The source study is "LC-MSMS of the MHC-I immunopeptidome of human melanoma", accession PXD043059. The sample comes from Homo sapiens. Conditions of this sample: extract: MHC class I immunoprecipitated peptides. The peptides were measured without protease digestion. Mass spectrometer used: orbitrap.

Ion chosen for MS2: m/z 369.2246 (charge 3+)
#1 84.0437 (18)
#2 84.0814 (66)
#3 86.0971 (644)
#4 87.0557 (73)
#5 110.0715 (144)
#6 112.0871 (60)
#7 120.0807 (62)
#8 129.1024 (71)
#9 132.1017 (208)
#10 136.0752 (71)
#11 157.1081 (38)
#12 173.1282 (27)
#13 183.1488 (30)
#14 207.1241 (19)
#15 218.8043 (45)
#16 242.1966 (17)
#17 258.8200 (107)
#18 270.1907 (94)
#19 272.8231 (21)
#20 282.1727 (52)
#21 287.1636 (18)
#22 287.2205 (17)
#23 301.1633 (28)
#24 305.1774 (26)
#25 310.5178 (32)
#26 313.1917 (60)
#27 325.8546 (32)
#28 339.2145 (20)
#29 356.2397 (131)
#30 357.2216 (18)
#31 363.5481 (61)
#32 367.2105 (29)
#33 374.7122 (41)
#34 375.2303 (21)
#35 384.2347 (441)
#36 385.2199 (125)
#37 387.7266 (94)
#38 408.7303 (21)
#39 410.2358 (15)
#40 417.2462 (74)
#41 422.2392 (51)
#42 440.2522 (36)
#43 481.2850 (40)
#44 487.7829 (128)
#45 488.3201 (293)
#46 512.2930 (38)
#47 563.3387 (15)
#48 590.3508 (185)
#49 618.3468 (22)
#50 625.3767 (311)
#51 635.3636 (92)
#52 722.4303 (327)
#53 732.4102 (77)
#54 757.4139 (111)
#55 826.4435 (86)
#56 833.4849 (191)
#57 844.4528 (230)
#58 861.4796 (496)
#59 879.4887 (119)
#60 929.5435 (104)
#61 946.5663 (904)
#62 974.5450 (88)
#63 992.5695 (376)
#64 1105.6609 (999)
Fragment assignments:
* 132.1017 = y1
* 488.3201 = y4
* 625.3767 = y5
* 313.1917 = y5++
* 722.4303 = y6
* 270.1907 = b2
* 384.2347 = b3
* 481.2850 = b4
* 618.3468 = b5
* 387.7266 = b6++
* 861.4796 = b7
* 487.7829 = b8++
* 367.2105 = b3-NH3
* 301.1633 = b5-NH3++
* 757.4139 = b6-NH3
* 844.4528 = b7-NH3
* 422.2392 = b7-H2O++
* 242.1966 = a2
* 356.2397 = a3
* 590.3508 = a5
* 833.4849 = a7
* 363.5481 = p-NH3+++
* 1105.6609 = p
* 339.2145 = internal RSL-H2O
* 357.2216 = internal RSL
* 86.0971 = Imm-L/I
* 87.0557 = Imm-N
* 110.0715 = Imm-H
* 112.0871 = Imm-R-NH3
Match: RLNPHRSLL (0.99)
PTMs: none
Chemical formula: C48H84N18O12
Calculated mass: 1104.6516 Da
Share of listed intensity explained: 65%
Cleavages seen: 7 of 8
Organism: Homo sapiens
Neutral mass: 1104.652 Da
Residues whose order the peaks leave open: R1-L2